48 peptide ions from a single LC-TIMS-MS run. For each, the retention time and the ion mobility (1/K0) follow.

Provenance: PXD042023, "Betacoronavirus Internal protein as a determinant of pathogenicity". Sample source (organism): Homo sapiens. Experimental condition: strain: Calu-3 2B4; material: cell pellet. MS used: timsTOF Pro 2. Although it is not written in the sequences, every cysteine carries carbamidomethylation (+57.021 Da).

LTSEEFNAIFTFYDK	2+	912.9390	50.8	1.138
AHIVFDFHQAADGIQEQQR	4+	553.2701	34.7	0.833
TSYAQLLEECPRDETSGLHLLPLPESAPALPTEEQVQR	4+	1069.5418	48.8	1.159
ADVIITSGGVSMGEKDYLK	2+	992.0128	36.9	1.282
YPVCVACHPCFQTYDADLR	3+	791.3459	37.3	0.940
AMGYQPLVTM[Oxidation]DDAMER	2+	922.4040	36.0	1.109
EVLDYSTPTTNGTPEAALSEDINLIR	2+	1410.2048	49.5	1.397
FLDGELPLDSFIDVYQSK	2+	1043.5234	54.3	1.213
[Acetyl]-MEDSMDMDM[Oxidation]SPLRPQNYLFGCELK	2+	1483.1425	51.0	1.424
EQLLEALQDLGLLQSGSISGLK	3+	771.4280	56.2	1.029
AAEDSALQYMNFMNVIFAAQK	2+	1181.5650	56.2	1.271
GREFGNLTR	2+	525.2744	14.7	0.845
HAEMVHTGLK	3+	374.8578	10.7	0.714
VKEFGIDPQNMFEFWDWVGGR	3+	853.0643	55.9	0.953
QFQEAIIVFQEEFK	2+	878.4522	49.9	1.108
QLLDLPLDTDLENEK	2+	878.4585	47.4	1.103
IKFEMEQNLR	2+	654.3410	28.3	0.957
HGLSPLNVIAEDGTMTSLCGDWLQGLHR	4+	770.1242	50.6	1.028
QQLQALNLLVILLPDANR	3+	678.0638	58.2	0.930
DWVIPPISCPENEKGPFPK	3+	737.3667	43.8	0.928
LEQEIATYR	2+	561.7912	22.3	0.891
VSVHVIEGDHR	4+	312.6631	14.5	0.697
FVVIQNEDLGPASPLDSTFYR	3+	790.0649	48.3	0.931
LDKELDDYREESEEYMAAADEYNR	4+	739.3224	38.9	0.981
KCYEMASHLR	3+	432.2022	12.4	0.754
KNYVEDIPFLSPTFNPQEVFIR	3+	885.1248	52.7	0.994
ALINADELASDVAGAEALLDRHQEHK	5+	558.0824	47.6	0.832
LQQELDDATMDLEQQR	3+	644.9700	36.4	0.925
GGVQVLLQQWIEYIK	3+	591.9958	56.5	0.827
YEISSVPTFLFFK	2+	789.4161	52.7	1.048
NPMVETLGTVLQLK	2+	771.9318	49.2	1.121
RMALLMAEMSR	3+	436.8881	33.7	0.759
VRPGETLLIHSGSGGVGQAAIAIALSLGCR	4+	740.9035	49.5	0.875
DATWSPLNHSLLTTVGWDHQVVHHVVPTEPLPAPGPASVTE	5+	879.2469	48.6	1.052
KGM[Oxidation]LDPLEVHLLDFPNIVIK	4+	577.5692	50.6	0.852
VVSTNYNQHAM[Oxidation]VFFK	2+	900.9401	28.7	1.123
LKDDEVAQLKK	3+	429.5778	13.9	0.743
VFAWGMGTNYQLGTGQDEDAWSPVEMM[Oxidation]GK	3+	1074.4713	50.6	1.075
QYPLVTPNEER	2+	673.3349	26.8	0.949
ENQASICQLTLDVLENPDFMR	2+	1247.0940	54.2	1.342
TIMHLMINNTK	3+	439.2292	28.1	0.800
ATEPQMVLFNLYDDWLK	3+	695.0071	56.7	0.893
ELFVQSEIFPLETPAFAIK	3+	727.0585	54.7	0.983
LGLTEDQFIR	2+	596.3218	38.1	0.918
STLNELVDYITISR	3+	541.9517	50.3	0.834
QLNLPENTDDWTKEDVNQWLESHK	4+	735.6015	43.1	0.983
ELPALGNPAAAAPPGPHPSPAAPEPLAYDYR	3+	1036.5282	42.1	1.065
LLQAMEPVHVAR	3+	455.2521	28.8	0.815